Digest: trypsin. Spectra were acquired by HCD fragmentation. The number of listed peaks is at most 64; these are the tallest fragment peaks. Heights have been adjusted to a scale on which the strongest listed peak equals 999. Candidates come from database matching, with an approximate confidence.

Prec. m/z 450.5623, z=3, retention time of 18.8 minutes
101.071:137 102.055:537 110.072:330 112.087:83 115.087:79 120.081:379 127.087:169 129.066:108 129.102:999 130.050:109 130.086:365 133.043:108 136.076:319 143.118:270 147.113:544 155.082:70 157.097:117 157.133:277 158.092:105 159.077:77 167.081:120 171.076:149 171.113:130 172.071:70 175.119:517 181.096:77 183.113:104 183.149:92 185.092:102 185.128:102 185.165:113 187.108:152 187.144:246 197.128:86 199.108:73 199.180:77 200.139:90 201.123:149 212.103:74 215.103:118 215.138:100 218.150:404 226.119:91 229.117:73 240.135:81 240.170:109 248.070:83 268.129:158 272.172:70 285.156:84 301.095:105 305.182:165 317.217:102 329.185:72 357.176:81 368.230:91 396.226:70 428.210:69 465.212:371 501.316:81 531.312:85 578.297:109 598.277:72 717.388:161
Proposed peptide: KNGLEETIC[Carbamidomethyl]SAK
Confidence: 0.90
PTMs: carbamidomethylation on C9
Molecular formula: C55H96N16O21S
Monoisotopic mass: 1348.6657 Da
Error: -0.4 ppm
Matched intensity: 39%
Cleavages seen: 5 of 11
Measured neutral mass: 1348.665 Da
Stretches of unproven order: K1-T7
Identified fragments:
| m/z | ion |
|---|---|
| 147.113 | y1 |
| 218.150 | y2 |
| 305.182 | y3 |
| 465.212 | y4 |
| 578.297 | y5 |
| 129.102 | y1-H2O |
| 130.086 | y1-NH3 |
| 200.139 | y2-H2O |
| 201.123 | y2-NH3 |
| 226.119 | b2-NH3 |
| 396.226 | b4-NH3 |
| 272.172 | a3 |
| 285.156 | internal NGL |
| 102.055 | immonium E |
| 133.043 | immonium C(cam) |